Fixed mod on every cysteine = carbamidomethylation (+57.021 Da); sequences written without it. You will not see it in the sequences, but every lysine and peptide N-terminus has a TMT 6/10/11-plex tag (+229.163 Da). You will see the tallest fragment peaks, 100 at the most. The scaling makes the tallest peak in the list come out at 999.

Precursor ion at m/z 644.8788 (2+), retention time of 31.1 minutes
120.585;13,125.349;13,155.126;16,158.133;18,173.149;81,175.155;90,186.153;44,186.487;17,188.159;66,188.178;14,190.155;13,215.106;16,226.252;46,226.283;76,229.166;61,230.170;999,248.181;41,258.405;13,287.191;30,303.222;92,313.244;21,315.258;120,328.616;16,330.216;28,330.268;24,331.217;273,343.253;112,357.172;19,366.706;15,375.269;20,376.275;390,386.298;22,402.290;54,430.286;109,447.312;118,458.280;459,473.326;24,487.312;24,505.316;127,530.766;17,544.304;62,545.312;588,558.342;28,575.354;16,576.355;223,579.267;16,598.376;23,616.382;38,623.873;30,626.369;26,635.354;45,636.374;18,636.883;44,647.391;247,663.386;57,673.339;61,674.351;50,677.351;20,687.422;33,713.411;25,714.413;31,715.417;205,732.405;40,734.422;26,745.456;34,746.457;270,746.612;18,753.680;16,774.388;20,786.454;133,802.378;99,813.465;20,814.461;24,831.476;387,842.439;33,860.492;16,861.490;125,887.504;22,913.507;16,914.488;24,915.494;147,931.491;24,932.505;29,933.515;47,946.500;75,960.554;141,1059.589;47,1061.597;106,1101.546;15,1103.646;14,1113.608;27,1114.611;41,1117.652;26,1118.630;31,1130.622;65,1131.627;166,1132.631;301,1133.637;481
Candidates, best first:
1. IDPASEAK (99%)
Matched intensity: 37%
Cleavages seen: 7 of 7
From protein: Forkhead box protein K1 (FOXK1, P85037)
Protein positions: 381-388
Taxon: Homo sapiens
Precursor neutral mass: 1287.743 Da
Order not shown by the fragments: none
Fragment matches: [(376.275, "y1"), (447.312, "y2"), (576.355, "y3"), (663.386, "y4"), (734.422, "y5"), (831.476, "y6"), (946.500, "y7"), (343.253, "b1"), (458.280, "b2"), (626.369, "b4"), (842.439, "b6"), (558.342, "y3-H2O"), (813.465, "y6-H2O"), (315.258, "a1"), (430.286, "a2"), (598.376, "a4"), (230.170, "cleaved tag")]

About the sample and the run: The sample originates from Homo sapiens. Sample conditions: strain: SaOS-2; material: osteosarcoma cells; tmt mix: MST4 overexpression and empty vector control, three replicates each. The enzyme used for digestion was trypsin. MS/MS on Orbitrap Fusion, fragmentation by HCD.